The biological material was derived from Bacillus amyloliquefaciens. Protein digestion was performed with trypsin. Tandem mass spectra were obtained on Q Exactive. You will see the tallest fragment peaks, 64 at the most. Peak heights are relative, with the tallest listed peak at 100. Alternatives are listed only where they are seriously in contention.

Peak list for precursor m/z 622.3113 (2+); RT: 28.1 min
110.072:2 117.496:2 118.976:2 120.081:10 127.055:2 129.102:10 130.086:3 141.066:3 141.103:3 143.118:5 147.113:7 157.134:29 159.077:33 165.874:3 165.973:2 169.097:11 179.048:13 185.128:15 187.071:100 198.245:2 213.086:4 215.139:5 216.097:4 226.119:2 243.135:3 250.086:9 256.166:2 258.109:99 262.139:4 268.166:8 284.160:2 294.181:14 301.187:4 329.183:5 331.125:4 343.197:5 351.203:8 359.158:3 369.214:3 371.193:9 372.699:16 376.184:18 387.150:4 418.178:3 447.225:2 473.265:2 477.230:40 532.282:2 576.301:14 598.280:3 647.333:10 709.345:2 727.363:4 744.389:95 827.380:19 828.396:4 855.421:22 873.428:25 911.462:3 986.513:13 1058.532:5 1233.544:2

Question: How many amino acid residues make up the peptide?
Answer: Number of residues: 12.

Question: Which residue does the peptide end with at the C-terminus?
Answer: That is lysine (K).

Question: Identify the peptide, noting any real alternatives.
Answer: DAAIEPAVTNDK
P(correct): 99%

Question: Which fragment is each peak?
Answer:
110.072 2 unassigned
117.496 2 unassigned
118.976 2 unassigned
120.081 10 unassigned
127.055 2 unassigned
129.102 10 y1-18
130.086 3 y1-17
141.066 3 unassigned
141.103 3 int PA-28
143.118 5 unassigned
147.113 7 y1
157.134 29 int AI-28
159.077 33 a2
165.874 3 unassigned
165.973 2 unassigned
169.097 11 int PA
179.048 13 unassigned
185.128 15 int AI
187.071 100 b2
198.245 2 unassigned
213.086 4 unassigned
215.139 5 int IE-28
216.097 4 int TN
226.119 2 unassigned
243.135 3 int IE
250.086 9 unassigned
256.166 2 int AAI
258.109 99 b3
262.139 4 y2
268.166 8 int PAV
284.160 2 unassigned
294.181 14 unassigned
301.187 4 unassigned
329.183 5 unassigned
331.125 4 int TND
343.197 5 a4
351.203 8 unassigned
359.158 3 y3-17
369.214 3 int PAVT
371.193 9 b4
372.699 16 y7^2
376.184 18 y3
387.150 4 unassigned
418.178 3 unassigned
447.225 2 unassigned
473.265 2 unassigned
477.230 40 y4
532.282 2 unassigned
576.301 14 y5
598.280 3 int PAVTND
647.333 10 y6
709.345 2 unassigned
727.363 4 y7-17
744.389 95 y7
827.380 19 unassigned
828.396 4 unassigned
855.421 22 y8-18
873.428 25 y8
911.462 3 unassigned
986.513 13 y9
1058.532 5 unassigned
1233.544 2 unassigned

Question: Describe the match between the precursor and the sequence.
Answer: Referenced to the computed m/z of 622.3119, the error is -0.9 ppm.

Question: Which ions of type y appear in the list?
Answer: y1, y2, y3, y4, y5, y6, y7, y8 and y9.

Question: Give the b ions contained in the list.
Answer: b2, b3 and b4.